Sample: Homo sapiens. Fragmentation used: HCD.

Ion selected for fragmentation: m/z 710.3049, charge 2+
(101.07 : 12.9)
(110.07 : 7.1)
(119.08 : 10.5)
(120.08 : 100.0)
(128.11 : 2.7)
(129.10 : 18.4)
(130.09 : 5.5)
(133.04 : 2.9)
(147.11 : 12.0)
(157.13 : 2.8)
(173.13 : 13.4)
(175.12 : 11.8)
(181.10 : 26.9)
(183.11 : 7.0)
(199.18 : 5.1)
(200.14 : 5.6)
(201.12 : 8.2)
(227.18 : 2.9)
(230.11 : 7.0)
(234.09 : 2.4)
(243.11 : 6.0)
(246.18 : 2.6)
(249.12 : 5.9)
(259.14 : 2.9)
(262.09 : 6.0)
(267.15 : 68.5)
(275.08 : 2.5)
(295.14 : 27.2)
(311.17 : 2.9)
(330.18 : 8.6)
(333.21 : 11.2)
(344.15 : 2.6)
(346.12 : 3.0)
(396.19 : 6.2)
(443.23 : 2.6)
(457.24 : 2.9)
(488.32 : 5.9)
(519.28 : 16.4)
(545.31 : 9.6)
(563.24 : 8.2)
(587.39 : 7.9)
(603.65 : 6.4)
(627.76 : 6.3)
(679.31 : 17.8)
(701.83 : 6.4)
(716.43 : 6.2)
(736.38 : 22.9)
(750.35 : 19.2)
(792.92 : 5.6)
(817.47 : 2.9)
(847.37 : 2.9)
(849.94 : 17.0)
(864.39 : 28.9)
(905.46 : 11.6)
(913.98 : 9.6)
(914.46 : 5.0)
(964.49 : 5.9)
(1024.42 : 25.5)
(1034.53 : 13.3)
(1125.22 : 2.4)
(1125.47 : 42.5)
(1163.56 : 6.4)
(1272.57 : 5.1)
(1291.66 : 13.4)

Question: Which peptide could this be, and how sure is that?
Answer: FFTC(cam)NAC(cam)GESVK - 99%

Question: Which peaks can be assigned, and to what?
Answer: immonium F 120.08, y1-H2O 129.10, y1-NH3 130.09, immonium C(cam) 133.04, y1 147.11, TC(cam)-CO internal 234.09, y2 246.18, FT internal 249.12, TC(cam) internal 262.09, a2 267.15, C(cam)N internal 275.08, b2 295.14, y3 333.21, C(cam)NA internal 346.12, b3 396.19, y5 519.28, y10++ 563.24, y11-H2O++ 627.76, y6 679.31, y7 750.35, y8-NH3 847.37, y8 864.39, y9 1024.42, y10 1125.47

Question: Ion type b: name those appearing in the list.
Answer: b2 and b3.